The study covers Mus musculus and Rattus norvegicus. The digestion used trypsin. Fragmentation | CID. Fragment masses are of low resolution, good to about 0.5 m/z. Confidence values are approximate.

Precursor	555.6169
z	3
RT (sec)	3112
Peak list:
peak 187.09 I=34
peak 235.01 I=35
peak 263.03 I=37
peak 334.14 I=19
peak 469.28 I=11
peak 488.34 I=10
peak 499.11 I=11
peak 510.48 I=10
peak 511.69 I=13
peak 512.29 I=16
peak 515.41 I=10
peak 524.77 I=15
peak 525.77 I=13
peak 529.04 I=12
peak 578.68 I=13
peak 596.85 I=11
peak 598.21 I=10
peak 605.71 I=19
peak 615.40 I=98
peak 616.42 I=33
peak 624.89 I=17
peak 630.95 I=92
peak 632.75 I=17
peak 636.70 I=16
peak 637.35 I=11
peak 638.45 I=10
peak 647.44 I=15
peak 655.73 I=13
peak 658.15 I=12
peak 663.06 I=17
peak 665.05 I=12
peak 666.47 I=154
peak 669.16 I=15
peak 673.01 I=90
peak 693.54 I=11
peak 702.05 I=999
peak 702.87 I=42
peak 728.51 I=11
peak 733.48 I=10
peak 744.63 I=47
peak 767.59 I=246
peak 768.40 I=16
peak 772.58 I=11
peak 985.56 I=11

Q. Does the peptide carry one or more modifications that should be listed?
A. No, none.

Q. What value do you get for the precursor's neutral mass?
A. The m/z less the proton mass (1.00728), all multiplied by 3, is 1663.829 Da.

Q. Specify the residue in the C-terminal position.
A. Lysine [K].

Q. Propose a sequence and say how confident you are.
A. MMAAFKEQLPELEK
Est. probability: 99%

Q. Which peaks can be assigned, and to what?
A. a2 (235.01) | b2 (263.03) | y5 (615.40) | y5 isotope (616.42) | y10++ (630.95) | y11++ (666.47) | y12++ (702.05) | y13++ (767.59)

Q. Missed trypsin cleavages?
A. 1 (after K6).

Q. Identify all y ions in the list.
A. y5, y10, y11, y12 and y13.

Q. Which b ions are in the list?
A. b2.